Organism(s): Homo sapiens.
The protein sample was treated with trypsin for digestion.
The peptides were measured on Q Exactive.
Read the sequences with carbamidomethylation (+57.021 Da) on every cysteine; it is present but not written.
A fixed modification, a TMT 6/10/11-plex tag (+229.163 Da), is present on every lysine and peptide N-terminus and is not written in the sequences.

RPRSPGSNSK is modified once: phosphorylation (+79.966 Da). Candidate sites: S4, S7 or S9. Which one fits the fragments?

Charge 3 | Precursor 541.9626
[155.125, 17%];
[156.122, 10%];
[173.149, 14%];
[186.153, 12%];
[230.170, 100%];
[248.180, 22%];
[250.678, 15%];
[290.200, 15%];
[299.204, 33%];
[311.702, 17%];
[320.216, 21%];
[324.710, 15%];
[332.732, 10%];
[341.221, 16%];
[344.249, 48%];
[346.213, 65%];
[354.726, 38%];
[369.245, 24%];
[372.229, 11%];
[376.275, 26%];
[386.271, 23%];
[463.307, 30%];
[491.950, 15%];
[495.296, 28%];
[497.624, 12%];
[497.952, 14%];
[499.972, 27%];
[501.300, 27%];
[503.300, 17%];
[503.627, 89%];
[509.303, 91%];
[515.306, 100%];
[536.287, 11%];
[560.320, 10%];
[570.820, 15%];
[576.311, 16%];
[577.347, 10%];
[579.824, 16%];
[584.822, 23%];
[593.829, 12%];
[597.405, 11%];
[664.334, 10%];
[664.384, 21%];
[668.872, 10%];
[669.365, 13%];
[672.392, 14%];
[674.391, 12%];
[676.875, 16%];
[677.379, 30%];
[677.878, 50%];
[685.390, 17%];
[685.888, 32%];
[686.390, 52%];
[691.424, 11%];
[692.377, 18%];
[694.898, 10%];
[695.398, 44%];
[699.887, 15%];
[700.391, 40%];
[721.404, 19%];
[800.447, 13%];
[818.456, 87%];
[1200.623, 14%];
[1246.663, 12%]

Compatible with y4 at 664.384, y5 at 721.404 and y6 at 818.456: S4. Not compatible: S7. The site that agrees with y2 at 463.307, y4 at 664.384 and y6 at 818.456 is S4 and not S9. It sits on S4: RPRS(+79.97)PGSNSK.

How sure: 99%
Annotated peaks: 230.170 cleaved tag | 311.702 b3-NH3++ | 320.216 b3++ | 354.726 b4-H3PO4++ | 376.275 y1 | 386.271 b1 | 463.307 y2 | 509.303 parent-H3PO4+++ | 536.287 parent-NH3+++ | 560.320 y3-NH3 | 570.820 y9-H3PO4++ | 577.347 y3 | 664.384 y4 | 721.404 y5 | 800.447 y6-H2O | 818.456 y6